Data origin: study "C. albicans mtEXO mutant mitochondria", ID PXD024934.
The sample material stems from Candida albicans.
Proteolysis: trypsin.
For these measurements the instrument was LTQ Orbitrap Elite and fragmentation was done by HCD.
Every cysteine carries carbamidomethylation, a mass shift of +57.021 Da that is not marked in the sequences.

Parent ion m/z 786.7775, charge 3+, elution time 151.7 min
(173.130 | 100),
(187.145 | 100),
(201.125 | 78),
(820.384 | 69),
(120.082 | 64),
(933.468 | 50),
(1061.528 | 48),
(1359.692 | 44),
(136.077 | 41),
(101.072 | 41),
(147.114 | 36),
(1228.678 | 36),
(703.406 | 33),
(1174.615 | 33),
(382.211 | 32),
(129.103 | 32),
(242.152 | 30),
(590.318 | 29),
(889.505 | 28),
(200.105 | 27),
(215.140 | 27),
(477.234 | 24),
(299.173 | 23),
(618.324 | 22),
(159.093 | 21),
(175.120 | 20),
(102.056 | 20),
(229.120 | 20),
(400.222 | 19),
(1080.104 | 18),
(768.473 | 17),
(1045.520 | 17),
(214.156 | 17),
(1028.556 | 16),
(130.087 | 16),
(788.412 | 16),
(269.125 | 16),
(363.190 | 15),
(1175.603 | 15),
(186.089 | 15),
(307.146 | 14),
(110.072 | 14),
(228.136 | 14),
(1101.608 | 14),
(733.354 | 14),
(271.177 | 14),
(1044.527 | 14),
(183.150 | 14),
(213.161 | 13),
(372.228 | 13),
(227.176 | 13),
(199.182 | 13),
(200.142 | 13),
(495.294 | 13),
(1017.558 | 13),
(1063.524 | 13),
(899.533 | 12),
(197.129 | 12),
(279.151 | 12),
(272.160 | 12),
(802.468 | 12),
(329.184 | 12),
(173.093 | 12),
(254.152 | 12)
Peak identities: 147.11: y1 +K | 363.19: y3 +SE | 477.23: y4 +N | 590.32: y5 +L | 703.41: y6 +I | 802.47: y7 +V | 889.51: y8 +S | 1017.56: y9 +Q | 201.13: b2 +SL | 272.16: b3 +A | 400.22: b4 +Q | 768.47: b7 +VLR | 1228.68: b11 | 129.10: y1-H2O | 130.09: y1-NH3 | 173.09: y3-H2O 2+ | 254.15: b3-H2O | 382.21: b4-H2O | 173.13: a2 | 372.23: a4 | 299.17: int AQV | 329.18: int IQS | 101.07: imm Q | 102.06: imm E | 136.08: imm Y
Leading candidate: SLAQVLRPYAEIQSVILNSEK
How sure: 0.99
Molecular formula: C105H176N28O33 | Monoisotopic mass: 2357.2955 Da | Intensity explained: 43% | Cleavages seen: 13 of 20 | Protein match: Nrd1 complex RNA-binding subunit (CAALFM_C500790CA, A0A1D8PN05)